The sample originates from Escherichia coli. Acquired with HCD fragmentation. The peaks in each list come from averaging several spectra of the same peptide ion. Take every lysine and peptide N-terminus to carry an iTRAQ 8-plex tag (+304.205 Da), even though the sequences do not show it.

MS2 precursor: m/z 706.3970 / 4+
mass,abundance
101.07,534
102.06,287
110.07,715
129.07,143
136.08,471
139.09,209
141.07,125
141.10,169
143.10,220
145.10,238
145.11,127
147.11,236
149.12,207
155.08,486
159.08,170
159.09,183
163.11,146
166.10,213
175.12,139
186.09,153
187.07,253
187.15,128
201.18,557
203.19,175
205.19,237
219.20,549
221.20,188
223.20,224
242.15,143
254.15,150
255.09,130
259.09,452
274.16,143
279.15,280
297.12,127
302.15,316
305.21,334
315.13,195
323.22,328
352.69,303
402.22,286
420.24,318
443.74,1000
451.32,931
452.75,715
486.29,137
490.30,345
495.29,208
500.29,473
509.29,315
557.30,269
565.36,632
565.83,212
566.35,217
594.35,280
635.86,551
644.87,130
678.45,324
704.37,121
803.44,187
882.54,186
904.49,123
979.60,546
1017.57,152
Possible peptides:
  N[Deamidated]HFVTILGTIQGEQPGFINK - 0.99
Molecular formula: C115[13C]14H204N32[15N]2O36 | Share of listed intensity explained: 66% | Protein's organism: Escherichia coli | Stretches of unproven order: I10-Q14, G16-F17
Ions assigned: 451.32 (y1 +K); 565.36 (y2 +N); 678.45 (y3 +I); 882.54 (y5 +GF); 979.60 (y6 +P); 490.30 (y6++); 420.24 (b1 +N[Deamidated]); 557.30 (b2 +H); 279.15 (b2++); 704.37 (b3 +F); 352.69 (b3++); 803.44 (b4 +V); 402.22 (b4++); 904.49 (b5 +T); 452.75 (b5++); 1017.57 (b6 +I); 509.29 (b6++); 565.83 (b7++ +L); 594.35 (b8++ +G); 644.87 (b9++ +T); 443.74 (b5-H2O++); 500.29 (b6-H2O++); 635.86 (b9-H2O++); 141.07 (int GT-H2O); 155.08 (int PG); 159.08 (int GT); 186.09 (int QG); 187.07 (int GE); 242.15 (int IQ); 297.12 (int QGE-H2O); 302.15 (int PGF); 315.13 (int QGE); 101.07 (immonium Q); 102.06 (immonium E); 110.07 (immonium H); 305.21 (cleaved tag)